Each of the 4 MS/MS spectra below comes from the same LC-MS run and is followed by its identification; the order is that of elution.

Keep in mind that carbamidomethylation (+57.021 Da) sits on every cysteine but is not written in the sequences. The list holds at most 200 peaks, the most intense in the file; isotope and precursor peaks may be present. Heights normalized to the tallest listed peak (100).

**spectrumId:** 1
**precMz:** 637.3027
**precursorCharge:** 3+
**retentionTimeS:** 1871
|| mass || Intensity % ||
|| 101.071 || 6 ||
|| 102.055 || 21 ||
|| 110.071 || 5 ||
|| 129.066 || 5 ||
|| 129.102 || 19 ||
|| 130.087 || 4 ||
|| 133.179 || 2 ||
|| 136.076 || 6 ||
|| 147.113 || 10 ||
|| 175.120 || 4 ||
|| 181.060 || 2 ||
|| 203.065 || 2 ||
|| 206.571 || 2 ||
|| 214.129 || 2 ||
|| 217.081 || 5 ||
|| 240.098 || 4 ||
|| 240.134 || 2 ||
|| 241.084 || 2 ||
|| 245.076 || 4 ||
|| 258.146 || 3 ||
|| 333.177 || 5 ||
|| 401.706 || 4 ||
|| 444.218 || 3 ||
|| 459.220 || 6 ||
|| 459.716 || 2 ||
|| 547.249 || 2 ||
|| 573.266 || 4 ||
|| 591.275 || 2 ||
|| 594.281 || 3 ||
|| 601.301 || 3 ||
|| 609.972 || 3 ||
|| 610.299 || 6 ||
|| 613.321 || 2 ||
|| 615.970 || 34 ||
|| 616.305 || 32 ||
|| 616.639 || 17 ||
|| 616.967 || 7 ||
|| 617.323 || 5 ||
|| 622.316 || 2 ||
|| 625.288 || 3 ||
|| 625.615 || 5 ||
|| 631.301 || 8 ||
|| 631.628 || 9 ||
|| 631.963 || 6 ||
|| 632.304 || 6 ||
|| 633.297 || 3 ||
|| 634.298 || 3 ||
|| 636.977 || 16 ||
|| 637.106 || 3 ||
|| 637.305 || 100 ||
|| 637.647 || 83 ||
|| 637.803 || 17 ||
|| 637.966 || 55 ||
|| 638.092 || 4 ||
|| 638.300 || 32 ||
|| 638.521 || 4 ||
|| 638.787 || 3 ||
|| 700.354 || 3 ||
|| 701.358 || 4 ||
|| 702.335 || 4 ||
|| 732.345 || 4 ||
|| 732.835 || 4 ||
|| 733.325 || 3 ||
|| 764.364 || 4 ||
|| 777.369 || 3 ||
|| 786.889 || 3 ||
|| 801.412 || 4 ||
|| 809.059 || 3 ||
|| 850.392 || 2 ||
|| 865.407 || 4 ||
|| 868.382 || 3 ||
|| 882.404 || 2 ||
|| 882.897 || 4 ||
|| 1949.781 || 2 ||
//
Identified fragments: 101.071 -> Imm-Q, 102.055 -> Imm-E, 129.102 -> y1-18, 130.087 -> y1-17, 147.113 -> y1, 214.129 -> b2, 258.146 -> y2-18, 333.177 -> y3, 401.706 -> b7^2+, 444.218 -> b4, 459.220 -> b8^2+, 573.266 -> b5, 615.970 -> prec-64^3+, 616.305 -> prec-64^3+ 13C, 616.639 -> prec-64^3+ 13C2, 617.323 -> y6, 631.301 -> prec-18^3+, 637.305 -> prec^3+, 701.358 -> b6, 764.364 -> y7, 801.412 -> y8-64, 865.407 -> y8, 882.404 -> b16^2+
Match: GRTEEKTN(deam)QTM(ox)GNIGEK - 95%
Chemical formula: C75H128N24O32S | Cleavages seen: 11 of 16

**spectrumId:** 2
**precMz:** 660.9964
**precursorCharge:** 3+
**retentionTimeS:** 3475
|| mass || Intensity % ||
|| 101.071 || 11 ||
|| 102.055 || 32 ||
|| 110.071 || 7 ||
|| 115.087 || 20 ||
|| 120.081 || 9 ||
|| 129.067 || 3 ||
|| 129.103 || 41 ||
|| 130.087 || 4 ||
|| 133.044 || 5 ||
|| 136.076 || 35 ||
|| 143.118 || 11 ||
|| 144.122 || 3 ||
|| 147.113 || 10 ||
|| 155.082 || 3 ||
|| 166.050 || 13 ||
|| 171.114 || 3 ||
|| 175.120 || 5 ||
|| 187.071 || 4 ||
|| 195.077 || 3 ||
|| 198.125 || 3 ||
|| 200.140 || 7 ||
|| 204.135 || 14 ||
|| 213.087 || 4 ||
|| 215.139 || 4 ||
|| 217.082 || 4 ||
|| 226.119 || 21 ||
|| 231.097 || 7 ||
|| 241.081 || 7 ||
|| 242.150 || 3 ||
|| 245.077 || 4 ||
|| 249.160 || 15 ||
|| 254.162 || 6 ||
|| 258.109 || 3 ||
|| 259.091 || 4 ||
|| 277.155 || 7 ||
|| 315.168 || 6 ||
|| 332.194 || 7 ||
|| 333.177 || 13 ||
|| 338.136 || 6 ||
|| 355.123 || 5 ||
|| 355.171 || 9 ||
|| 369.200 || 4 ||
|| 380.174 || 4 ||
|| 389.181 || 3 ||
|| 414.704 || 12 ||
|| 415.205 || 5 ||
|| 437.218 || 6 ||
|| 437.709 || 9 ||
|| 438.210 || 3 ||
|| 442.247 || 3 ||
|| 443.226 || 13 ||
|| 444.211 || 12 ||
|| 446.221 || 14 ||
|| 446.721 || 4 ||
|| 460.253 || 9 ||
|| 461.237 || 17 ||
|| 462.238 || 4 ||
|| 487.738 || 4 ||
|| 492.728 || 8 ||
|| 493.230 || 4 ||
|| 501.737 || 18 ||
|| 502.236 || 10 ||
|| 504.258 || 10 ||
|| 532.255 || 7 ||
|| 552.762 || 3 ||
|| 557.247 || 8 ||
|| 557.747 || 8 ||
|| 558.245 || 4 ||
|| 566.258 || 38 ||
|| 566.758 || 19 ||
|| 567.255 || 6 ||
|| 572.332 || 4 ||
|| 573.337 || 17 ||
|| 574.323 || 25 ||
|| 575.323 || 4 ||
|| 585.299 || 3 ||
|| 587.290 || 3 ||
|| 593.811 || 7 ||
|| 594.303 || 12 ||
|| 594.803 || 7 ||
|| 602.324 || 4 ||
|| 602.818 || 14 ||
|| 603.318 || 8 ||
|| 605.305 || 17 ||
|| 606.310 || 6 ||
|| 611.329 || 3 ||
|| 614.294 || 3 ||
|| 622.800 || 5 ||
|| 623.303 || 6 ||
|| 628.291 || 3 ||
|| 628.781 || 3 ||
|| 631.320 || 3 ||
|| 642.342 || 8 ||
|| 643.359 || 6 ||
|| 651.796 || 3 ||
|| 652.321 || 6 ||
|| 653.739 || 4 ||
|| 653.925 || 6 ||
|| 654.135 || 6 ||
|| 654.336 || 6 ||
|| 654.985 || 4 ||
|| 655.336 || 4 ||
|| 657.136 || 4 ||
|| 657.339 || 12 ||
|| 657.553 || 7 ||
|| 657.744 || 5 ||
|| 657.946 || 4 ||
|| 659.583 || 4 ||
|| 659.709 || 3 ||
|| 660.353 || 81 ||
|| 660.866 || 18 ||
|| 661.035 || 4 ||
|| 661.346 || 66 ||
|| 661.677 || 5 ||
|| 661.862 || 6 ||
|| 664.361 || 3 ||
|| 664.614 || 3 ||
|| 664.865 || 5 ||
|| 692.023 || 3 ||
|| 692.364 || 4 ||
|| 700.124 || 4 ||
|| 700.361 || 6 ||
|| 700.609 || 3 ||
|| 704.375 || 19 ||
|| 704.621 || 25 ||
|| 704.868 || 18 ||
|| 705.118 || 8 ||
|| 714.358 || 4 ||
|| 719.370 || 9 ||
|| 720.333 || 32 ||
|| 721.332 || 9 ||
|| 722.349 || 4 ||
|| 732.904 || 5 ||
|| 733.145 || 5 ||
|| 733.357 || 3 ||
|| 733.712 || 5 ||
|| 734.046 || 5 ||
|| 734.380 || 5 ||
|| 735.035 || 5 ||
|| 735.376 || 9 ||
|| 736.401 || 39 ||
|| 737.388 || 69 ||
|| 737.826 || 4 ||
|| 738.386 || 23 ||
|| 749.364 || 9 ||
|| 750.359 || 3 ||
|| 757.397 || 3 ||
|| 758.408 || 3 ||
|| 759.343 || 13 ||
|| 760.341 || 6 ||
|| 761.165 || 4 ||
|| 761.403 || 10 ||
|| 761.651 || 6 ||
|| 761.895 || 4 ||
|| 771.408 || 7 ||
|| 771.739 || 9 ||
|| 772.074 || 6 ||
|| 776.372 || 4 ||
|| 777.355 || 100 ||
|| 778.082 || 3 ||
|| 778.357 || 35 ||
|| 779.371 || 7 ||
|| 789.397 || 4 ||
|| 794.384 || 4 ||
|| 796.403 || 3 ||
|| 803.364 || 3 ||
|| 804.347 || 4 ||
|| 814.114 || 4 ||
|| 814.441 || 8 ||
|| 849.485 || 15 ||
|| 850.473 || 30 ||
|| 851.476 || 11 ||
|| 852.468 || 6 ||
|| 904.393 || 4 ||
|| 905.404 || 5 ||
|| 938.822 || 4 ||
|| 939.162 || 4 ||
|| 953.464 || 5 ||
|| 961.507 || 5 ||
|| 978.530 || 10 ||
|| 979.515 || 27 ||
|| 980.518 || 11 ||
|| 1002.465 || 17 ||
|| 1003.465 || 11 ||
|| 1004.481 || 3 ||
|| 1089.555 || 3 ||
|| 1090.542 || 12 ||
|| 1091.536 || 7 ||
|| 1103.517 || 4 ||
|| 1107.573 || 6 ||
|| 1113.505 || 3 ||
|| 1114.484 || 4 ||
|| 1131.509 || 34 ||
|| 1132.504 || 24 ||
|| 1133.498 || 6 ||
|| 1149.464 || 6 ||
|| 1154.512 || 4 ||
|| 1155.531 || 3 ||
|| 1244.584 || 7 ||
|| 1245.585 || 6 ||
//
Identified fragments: 101.071 -> Imm-Q, 102.055 -> Imm-E, 129.103 -> y1-18, 130.087 -> y1-17, 136.076 -> Imm-Y, 147.113 -> y1, 155.082 -> internal GP, 187.071 -> internal Q(deam)G, 198.125 -> internal PQ-28, 204.135 -> y2, 217.082 -> internal TN(deam), 226.119 -> internal PQ, 242.150 -> internal IQ, 249.160 -> internal IY-28, 254.162 -> b2, 258.109 -> internal QE, 277.155 -> internal IY, 315.168 -> y3-18, 333.177 -> y3, 369.200 -> y6^2+, 380.174 -> b7-18^2+, 389.181 -> b7^2+, 437.709 -> b8^2+, 438.210 -> b8^2+ 13C, 443.226 -> y4-18, 444.211 -> y4-17, 461.237 -> y4, 462.238 -> y4 13C, 492.728 -> b9-18^2+, 493.230 -> b9-18^2+ 13C, 501.737 -> b9^2+, 502.236 -> b9^2+ 13C, 504.258 -> b4, 557.247 -> b10-18^2+, 557.747 -> b10-18^2+ 13C, 558.245 -> b10-18^2+ 13C2, 566.258 -> b10^2+, 566.758 -> b10^2+ 13C, 567.255 -> b10^2+ 13C2, 574.323 -> y5, 575.323 -> y5 13C, 587.290 -> b5-18, 593.811 -> y10-18^2+, 594.303 -> y10-17^2+, 594.803 -> y10-17^2+ 13C, 602.818 -> y10^2+, 603.318 -> y10^2+ 13C, 605.305 -> b5, 606.310 -> b5 13C, 614.294 -> b11-17^2+, 622.800 -> b11^2+, 623.303 -> b11^2+ 13C, 631.320 -> y11^2+, 654.985 -> prec-18^3+, 720.333 -> b6, 721.332 -> b6 13C, 737.388 -> y6, 738.386 -> y6 13C, 749.364 -> a7, 759.343 -> b7-18, 760.341 -> b7-18 13C, 777.355 -> b7, 778.357 -> b7 13C, 850.473 -> y7, 851.476 -> y7 13C, 961.507 -> y8-18, 979.515 -> y8, 980.518 -> y8 13C, 1002.465 -> b9, 1003.465 -> b9 13C, 1089.555 -> y9-18, 1090.542 -> y9-17, 1091.536 -> y9-17 13C, 1103.517 -> a10, 1107.573 -> y9, 1113.505 -> b10-18, 1114.484 -> b10-17, 1131.509 -> b10, 1132.504 -> b10 13C, 1133.498 -> b10 13C2, 1244.584 -> b11, 1245.585 -> b11 13C
Match: RPSYTN(deam)GPQEIYIQQ(deam)GK - 85%; alternatively RPSYTN(deam)GPQEIYIQ(deam)QGK - 15%
Positional isomers that this scan does not fully resolve.
Chemical formula: C87H133N23O30 | Cleavages seen: 14 of 16

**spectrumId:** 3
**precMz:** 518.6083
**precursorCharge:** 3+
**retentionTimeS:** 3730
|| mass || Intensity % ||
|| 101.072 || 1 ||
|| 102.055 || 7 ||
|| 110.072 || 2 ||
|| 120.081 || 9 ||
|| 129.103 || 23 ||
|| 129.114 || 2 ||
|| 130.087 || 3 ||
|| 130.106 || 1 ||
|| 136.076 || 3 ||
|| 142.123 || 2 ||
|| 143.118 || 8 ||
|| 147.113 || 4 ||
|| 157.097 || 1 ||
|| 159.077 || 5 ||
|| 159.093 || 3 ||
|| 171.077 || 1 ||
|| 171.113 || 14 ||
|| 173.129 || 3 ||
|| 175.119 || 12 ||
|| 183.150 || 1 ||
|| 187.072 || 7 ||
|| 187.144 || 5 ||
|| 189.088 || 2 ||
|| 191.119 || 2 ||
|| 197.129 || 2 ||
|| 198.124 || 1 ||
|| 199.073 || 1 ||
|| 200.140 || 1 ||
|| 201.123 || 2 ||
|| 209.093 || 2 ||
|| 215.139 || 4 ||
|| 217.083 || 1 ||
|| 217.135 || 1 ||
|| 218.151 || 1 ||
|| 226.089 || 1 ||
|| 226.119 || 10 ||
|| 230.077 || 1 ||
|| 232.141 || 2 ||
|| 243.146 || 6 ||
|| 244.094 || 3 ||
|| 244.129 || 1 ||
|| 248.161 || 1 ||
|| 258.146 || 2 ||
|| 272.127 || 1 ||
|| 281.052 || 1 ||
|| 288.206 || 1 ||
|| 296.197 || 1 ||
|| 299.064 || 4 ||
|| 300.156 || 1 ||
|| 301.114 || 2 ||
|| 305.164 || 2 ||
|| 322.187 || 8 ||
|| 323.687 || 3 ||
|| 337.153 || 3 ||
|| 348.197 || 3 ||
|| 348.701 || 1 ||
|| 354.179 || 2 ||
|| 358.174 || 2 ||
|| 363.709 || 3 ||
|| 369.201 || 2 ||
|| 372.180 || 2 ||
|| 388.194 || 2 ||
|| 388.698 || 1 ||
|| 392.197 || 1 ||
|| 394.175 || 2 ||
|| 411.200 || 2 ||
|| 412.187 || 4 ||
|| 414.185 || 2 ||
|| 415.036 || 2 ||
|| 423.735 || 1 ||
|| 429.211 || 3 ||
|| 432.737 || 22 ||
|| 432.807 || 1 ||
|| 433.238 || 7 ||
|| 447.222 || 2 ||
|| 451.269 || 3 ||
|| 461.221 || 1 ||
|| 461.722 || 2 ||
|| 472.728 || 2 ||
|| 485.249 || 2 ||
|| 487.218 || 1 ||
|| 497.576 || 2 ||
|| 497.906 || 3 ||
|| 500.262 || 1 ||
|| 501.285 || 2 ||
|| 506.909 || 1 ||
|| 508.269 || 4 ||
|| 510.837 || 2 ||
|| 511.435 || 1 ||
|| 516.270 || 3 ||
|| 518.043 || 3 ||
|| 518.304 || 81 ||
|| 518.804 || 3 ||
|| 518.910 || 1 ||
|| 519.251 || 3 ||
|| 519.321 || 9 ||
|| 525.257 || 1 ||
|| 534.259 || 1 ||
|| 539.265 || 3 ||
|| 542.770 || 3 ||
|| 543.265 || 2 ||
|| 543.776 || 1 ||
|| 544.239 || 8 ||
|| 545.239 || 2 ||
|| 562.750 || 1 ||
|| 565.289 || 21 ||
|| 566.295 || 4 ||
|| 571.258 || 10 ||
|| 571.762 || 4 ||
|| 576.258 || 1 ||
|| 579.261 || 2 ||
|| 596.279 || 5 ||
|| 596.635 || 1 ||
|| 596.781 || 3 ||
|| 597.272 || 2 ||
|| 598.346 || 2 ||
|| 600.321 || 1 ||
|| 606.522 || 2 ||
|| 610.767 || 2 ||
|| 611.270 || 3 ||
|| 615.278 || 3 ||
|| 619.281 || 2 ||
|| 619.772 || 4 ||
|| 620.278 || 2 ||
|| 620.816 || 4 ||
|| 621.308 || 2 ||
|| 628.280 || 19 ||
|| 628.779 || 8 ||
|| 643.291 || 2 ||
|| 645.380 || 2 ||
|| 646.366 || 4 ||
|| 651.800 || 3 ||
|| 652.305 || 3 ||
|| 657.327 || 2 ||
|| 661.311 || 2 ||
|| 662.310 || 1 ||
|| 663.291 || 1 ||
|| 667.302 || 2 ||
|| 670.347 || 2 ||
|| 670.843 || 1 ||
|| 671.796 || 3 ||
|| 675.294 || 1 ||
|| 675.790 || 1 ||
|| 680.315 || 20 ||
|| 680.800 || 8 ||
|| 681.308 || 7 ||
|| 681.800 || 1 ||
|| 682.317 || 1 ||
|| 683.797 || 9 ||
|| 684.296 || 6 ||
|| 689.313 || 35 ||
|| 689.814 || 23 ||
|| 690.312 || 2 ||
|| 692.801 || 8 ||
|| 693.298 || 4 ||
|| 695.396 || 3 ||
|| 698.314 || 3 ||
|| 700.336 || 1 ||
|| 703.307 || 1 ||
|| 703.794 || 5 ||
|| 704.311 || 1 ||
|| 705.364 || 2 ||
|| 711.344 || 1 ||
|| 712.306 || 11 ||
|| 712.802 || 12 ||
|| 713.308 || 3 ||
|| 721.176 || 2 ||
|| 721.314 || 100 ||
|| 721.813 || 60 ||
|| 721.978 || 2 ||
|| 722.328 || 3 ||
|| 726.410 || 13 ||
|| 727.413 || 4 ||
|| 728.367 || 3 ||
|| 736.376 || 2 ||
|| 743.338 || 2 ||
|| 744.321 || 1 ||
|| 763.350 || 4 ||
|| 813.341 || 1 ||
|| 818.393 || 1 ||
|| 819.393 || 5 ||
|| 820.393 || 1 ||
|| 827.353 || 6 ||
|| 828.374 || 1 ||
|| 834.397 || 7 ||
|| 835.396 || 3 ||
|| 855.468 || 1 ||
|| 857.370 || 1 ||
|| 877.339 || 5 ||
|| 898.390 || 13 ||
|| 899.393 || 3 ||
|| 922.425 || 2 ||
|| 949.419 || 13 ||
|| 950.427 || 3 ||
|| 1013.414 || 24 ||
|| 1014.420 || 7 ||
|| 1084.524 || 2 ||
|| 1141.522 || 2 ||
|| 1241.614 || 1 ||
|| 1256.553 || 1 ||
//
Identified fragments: 102.055 -> Imm-E, 110.072 -> Imm-H, 120.081 -> Imm-F, 129.114 -> Imm-R, 175.119 -> y1, 187.144 -> a2, 197.129 -> b2-18, 215.139 -> b2, 232.141 -> y2, 296.197 -> b3-18, 363.709 -> y6^2+, 369.201 -> y3, 485.249 -> y8^2+, 516.270 -> y4, 534.259 -> y9-17^2+, 542.770 -> y9^2+, 620.816 -> y11^2+, 670.347 -> y12^2+, 670.843 -> y12^2+ 13C, 726.410 -> y6, 727.413 -> y6 13C, 855.468 -> y7, 1084.524 -> y9
Match: LTVGVDNEPIFHGR - 90%
Chemical formula: C69H108N20O21 | Cleavages seen: 10 of 13 | Peptide ends: one end was not made by the enzyme

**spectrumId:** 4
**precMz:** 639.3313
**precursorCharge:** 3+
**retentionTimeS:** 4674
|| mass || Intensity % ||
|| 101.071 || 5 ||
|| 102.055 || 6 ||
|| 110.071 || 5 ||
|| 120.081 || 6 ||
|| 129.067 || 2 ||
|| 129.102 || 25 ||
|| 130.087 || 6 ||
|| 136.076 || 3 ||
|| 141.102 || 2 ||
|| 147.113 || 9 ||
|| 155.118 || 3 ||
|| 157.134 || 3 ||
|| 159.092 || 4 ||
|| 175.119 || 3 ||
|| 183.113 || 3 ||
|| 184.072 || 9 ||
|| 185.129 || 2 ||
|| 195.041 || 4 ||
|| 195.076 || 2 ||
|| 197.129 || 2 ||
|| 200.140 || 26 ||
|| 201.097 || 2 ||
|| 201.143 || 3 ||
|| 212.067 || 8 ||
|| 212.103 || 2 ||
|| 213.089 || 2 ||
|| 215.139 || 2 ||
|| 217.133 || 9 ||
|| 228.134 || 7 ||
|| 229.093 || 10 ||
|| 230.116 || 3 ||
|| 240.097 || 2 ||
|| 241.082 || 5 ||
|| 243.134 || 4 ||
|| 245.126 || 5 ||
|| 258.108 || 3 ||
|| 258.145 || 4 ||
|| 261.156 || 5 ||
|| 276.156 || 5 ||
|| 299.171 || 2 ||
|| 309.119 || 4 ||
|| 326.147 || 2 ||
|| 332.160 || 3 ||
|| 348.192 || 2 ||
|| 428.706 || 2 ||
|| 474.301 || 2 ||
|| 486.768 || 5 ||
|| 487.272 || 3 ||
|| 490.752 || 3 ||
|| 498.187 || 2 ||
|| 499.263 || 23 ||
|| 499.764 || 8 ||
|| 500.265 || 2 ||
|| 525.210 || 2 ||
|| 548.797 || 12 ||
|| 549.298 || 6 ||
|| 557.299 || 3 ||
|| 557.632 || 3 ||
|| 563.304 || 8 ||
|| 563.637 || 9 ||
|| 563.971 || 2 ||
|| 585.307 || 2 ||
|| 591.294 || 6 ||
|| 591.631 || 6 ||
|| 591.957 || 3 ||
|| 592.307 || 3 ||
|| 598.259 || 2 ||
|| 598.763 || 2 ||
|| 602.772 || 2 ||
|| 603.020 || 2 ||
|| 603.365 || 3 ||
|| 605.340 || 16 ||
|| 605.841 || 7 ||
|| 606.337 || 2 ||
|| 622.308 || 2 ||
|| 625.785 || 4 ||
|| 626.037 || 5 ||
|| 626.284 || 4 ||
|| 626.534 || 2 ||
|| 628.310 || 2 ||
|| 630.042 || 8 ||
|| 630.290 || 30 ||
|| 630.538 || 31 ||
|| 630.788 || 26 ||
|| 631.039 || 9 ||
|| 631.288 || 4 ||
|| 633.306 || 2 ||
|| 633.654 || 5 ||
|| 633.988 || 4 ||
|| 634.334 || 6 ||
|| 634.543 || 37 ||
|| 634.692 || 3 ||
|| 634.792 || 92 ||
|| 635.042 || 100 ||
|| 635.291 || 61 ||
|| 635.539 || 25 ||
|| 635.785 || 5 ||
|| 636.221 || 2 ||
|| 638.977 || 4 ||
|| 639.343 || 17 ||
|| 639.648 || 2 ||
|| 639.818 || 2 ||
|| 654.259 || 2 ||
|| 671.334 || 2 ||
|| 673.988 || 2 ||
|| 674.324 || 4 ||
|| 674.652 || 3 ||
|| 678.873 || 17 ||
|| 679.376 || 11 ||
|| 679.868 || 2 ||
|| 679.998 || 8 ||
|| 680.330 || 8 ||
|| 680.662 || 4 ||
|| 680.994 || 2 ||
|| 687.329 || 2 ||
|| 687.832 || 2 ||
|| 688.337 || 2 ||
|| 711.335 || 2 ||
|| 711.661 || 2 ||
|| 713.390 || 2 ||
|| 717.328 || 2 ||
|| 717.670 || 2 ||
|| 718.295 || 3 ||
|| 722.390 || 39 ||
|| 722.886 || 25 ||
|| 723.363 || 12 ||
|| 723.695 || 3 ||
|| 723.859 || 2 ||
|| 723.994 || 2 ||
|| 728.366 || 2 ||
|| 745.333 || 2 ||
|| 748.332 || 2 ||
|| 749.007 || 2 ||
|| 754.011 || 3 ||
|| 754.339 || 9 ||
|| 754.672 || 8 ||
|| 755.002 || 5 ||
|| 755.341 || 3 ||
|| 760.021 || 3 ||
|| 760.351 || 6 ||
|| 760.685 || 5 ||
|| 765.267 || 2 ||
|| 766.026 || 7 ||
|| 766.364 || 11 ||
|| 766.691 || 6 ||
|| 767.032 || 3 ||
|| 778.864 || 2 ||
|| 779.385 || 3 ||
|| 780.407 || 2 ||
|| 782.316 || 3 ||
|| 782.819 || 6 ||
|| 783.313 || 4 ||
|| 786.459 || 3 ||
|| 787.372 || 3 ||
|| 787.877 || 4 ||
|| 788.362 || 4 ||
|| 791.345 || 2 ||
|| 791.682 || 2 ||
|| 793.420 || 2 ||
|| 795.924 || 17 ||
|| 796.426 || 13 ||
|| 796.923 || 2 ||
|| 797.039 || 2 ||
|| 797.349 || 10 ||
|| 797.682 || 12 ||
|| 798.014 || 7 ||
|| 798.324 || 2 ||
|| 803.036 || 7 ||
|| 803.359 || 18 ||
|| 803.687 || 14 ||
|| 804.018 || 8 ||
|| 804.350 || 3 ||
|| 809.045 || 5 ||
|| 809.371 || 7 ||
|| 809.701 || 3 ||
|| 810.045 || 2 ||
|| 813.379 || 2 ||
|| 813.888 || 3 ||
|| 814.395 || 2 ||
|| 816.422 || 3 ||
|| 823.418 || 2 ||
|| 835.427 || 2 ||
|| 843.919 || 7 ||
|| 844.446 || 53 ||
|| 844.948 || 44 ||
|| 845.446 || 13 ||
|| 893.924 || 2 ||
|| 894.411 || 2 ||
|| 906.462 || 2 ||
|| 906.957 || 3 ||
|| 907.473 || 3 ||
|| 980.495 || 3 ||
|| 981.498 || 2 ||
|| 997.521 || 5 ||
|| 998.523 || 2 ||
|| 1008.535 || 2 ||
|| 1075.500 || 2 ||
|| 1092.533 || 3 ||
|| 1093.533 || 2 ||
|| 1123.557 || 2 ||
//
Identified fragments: 101.071 -> Imm-Q, 102.055 -> Imm-E, 120.081 -> Imm-F, 175.119 -> y1, 201.097 -> a2, 212.067 -> b2-17, 229.093 -> b2, 309.119 -> b3-17, 326.147 -> b3, 332.160 -> internal PFS, 348.192 -> internal SFL, 490.752 -> y8-17^2+, 499.263 -> y8^2+, 499.764 -> y8^2+ 13C, 500.265 -> y8^2+ 13C2, 548.797 -> y9^2+, 549.298 -> y9^2+ 13C, 563.304 -> y14^3+, 563.637 -> y14^3+ 13C, 563.971 -> y14^3+ 13C2, 605.340 -> y10^2+, 605.841 -> y10^2+ 13C, 606.337 -> y10^2+ 13C2, 633.654 -> prec-17^3+, 633.988 -> prec-17^3+ 13C, 678.873 -> y11^2+, 679.376 -> y11^2+ 13C, 713.390 -> y12-18^2+, 722.390 -> y12^2+, 722.886 -> y12^2+ 13C, 795.924 -> y13^2+, 796.426 -> y13^2+ 13C, 796.923 -> y13^2+ 13C2, 844.446 -> y14^2+, 844.948 -> y14^2+ 13C, 845.446 -> y14^2+ 13C2, 980.495 -> y8-17, 981.498 -> y8-17 13C, 997.521 -> y8, 998.523 -> y8 13C
Match: NNPFSFLVPPQESQRR - 99%
Chemical formula: C85H130N26O25 | Cleavages seen: 8 of 15 | Peptide ends: one end was not made by the enzyme

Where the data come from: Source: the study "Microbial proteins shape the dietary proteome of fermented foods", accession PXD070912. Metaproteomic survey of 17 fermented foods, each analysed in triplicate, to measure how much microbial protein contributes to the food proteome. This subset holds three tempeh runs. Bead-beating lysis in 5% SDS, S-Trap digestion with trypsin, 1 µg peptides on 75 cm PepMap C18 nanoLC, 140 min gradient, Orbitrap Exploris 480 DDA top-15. The sample: material: tempeh; extract: SDS lysate, S-Trap tryptic peptides. The protease here was trypsin. Mass spectrometer Orbitrap Exploris 480, fragmentation HCD.